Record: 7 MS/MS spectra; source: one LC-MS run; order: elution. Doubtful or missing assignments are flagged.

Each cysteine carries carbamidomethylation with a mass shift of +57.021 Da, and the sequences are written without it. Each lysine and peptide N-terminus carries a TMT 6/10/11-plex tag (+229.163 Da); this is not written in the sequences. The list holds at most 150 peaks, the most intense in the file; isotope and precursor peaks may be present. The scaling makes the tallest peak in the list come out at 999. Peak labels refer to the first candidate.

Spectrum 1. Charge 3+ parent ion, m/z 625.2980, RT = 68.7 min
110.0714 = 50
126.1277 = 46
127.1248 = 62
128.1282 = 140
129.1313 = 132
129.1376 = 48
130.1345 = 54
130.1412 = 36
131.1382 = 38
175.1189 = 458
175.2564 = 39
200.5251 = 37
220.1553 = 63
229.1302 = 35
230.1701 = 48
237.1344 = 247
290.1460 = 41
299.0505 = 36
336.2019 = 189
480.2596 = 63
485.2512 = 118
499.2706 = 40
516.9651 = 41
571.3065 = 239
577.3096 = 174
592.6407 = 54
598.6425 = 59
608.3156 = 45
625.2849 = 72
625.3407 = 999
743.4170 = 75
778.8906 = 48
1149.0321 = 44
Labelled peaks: no assignments
Assignment: no peptide assigned

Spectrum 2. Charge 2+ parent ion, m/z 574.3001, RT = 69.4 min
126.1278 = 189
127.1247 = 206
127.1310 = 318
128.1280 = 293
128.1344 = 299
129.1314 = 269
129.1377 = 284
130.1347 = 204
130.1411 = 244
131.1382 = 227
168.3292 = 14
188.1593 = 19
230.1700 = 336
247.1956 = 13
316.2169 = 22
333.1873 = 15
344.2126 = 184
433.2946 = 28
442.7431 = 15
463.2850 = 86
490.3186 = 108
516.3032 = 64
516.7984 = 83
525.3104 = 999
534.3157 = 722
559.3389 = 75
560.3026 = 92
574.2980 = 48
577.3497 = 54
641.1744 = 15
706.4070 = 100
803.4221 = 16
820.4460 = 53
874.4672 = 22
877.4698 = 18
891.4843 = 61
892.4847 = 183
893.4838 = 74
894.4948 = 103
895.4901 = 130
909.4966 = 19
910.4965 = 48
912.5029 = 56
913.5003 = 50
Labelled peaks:
126.1278	reporter
127.1247	reporter
127.1310	reporter
128.1280	reporter
128.1344	reporter
129.1314	reporter
129.1377	reporter
130.1347	reporter
130.1411	reporter
131.1382	reporter
230.1700	intact tag
316.2169	a1
333.1873	y3
344.2126	b1
574.2980	parent++
Assignment: NNVEEASR
Probability correct: 35%

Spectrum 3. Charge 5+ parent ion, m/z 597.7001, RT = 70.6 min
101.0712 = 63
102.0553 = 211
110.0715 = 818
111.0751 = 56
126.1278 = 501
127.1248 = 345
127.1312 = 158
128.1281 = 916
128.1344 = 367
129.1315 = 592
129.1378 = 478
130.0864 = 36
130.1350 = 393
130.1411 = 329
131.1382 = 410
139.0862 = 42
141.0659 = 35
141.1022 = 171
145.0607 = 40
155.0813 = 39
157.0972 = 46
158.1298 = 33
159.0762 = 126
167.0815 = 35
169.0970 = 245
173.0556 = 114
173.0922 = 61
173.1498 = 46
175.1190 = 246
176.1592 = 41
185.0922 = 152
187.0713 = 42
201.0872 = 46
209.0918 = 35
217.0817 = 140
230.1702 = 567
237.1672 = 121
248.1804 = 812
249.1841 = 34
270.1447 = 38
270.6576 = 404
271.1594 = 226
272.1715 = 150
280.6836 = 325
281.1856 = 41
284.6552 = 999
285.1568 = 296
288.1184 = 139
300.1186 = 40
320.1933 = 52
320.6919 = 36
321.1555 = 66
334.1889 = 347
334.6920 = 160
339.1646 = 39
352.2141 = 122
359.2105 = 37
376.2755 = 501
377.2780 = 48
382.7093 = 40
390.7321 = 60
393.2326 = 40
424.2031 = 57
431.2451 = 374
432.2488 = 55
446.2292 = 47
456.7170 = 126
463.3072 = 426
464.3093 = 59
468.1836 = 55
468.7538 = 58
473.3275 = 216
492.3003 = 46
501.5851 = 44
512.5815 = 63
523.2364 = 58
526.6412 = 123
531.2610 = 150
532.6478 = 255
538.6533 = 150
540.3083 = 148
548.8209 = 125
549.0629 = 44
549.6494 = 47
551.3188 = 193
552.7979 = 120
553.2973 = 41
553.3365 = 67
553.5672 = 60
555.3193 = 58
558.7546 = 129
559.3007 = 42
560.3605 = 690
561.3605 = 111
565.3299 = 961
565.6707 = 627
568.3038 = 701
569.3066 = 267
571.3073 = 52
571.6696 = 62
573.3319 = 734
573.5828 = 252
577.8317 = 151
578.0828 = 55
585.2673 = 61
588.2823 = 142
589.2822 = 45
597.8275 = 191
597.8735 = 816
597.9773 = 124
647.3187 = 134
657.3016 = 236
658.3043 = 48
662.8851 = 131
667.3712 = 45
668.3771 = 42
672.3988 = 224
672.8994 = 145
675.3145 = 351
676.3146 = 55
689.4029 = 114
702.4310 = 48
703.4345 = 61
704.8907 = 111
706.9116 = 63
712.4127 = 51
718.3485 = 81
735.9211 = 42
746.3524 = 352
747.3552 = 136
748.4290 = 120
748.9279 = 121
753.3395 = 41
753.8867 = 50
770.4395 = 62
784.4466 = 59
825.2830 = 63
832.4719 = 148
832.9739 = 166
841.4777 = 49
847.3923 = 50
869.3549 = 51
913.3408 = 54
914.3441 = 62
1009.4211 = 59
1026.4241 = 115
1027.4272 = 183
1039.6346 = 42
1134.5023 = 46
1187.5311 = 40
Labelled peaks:
102.0553	imm. E
126.1278	reporter
127.1248	reporter
127.1312	reporter
128.1281	reporter
128.1344	reporter
129.1315	reporter
129.1378	reporter
130.1350	reporter
130.1411	reporter
131.1382	reporter
230.1702	intact tag
270.1447	internal PAT
272.1715	y3-NH3++
280.6836	y3++
281.1856	y3++ isotope
288.1184	internal TDA
359.2105	b1
376.2755	y1
377.2780	y1 isotope
463.3072	y2
464.3093	y2 isotope
531.2610	b3
560.3605	y3
561.3605	y3 isotope
588.2823	b4
589.2822	b4 isotope
647.3187	a5
657.3016	b5-H2O
658.3043	b5-H2O isotope
672.3988	y8++
672.8994	y8++ isotope
675.3145	b5
676.3146	b5 isotope
689.4029	y4
706.9116	y9-H3PO4++
746.3524	b6
747.3552	b6 isotope
841.4777	y12-H3PO4++
847.3923	b7
1134.5023	b10
1187.5311	b11-H2O
Assignment: EGDGSATTDAAPATS[Phospho]PKAEEPSK
Probability correct: 95%
Calculated mass: 2983.4632 Da

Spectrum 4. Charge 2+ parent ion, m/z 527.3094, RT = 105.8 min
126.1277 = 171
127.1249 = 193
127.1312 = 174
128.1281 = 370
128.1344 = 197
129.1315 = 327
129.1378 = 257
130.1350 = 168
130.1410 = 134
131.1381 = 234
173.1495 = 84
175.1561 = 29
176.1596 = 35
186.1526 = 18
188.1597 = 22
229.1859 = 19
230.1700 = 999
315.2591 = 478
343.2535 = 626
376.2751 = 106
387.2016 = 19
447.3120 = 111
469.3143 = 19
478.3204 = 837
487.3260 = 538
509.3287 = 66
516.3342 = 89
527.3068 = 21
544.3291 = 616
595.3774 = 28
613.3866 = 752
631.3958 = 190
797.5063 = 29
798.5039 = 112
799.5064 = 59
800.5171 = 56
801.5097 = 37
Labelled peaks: no assignments
Assignment: none found

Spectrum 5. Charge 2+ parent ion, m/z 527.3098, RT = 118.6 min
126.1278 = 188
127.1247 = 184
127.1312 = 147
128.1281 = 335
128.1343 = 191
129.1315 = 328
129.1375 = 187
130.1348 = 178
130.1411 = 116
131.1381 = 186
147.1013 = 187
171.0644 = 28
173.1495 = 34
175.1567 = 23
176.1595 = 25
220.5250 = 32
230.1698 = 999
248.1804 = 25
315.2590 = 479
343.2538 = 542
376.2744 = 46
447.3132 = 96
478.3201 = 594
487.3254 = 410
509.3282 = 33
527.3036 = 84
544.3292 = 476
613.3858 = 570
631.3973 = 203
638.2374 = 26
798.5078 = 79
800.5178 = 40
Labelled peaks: no assignments
Assignment: unidentified

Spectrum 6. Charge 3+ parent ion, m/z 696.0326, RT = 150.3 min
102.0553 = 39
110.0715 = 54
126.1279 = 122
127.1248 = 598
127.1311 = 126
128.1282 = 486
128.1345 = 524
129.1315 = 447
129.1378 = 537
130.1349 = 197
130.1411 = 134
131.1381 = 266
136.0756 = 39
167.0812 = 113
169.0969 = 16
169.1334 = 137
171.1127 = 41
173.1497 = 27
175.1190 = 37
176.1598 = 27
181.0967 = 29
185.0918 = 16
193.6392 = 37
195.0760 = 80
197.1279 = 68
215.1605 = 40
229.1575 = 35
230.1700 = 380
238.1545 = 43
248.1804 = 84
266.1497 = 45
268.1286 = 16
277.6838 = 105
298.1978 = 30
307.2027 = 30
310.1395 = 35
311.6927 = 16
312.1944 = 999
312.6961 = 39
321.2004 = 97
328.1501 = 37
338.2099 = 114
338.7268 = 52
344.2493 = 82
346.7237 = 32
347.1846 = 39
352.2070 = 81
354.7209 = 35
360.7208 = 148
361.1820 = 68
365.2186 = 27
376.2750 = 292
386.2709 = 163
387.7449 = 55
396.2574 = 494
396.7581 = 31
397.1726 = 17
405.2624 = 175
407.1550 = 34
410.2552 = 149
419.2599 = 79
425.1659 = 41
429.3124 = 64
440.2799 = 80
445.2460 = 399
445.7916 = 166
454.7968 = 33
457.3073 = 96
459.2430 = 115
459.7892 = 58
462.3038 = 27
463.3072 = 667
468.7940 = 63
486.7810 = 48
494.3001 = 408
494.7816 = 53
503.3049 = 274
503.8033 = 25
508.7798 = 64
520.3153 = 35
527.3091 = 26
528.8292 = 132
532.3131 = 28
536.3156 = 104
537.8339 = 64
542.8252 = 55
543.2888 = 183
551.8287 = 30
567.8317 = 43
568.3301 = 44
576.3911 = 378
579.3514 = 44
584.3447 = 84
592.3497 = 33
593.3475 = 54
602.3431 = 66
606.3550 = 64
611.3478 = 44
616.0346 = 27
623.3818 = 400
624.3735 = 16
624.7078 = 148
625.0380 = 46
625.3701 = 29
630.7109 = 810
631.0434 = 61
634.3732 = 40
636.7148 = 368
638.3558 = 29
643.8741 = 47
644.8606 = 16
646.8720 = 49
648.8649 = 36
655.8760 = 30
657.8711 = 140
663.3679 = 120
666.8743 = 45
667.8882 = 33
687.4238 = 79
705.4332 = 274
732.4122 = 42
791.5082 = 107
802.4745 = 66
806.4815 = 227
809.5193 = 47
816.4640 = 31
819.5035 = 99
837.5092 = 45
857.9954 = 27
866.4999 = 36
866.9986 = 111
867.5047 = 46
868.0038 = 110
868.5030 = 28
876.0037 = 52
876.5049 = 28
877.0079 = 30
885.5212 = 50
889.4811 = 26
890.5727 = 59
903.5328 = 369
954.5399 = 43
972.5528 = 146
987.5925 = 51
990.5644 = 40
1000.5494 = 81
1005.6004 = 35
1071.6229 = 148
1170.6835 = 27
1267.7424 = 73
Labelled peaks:
102.0553	imm. E
126.1279	reporter
127.1248	reporter
127.1311	reporter
128.1282	reporter
128.1345	reporter
129.1315	reporter
129.1378	reporter
130.1349	reporter
130.1411	reporter
131.1381	reporter
169.0969	internal AP
169.1334	internal PV-CO
193.6392	b1++
197.1279	internal PV
229.1575	b2++
230.1700	intact tag
277.6838	b3++
310.1395	internal PTE-H2O
312.1944	b4-H3PO4++
312.6961	b4-H3PO4++ isotope
328.1501	internal PTE
360.7208	b5-H3PO4++
361.1820	b4++
376.2750	y1
386.2709	b1
410.2552	b6-H3PO4++
429.3124	a2
440.2799	b2-NH3
457.3073	b2
459.2430	b6++
459.7892	b7-H3PO4++
463.3072	y2
486.7810	y7-H3PO4++
508.7798	b7++
536.3156	y8-H3PO4++
543.2888	b8-H3PO4++
576.3911	y3
623.3818	b4-H3PO4
634.3732	y10-H3PO4++
663.3679	parent-H3PO4+++
687.4238	y4-H2O
705.4332	y4
806.4815	y5
819.5035	b6-H3PO4
885.5212	y6-H2O
903.5328	y6
972.5528	y7-H3PO4
1071.6229	y8-H3PO4
1170.6835	y9-H3PO4
1267.7424	y10-H3PO4
Assignment: RAPS[Phospho]PVVS[Phospho]PTELSK
Probability correct: 99%
Calculated mass: 2085.0678 Da

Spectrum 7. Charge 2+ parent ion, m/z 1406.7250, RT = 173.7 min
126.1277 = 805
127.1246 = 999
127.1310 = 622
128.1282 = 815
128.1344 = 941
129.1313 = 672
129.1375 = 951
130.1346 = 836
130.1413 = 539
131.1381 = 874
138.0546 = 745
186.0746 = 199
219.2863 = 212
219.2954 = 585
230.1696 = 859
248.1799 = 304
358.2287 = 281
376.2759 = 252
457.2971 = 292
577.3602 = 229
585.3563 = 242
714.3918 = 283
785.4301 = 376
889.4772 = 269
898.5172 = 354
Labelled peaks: no assignments
Assignment: no reliable match

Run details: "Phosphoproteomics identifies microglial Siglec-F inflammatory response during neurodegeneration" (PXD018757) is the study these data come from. The sample was sourced from Mus musculus. Conditions of this sample: method: TMT labelled, phosphopeptide enrichment, LC-MS/MS. The enzyme used for digestion was trypsin. Ions fragmented via HCD.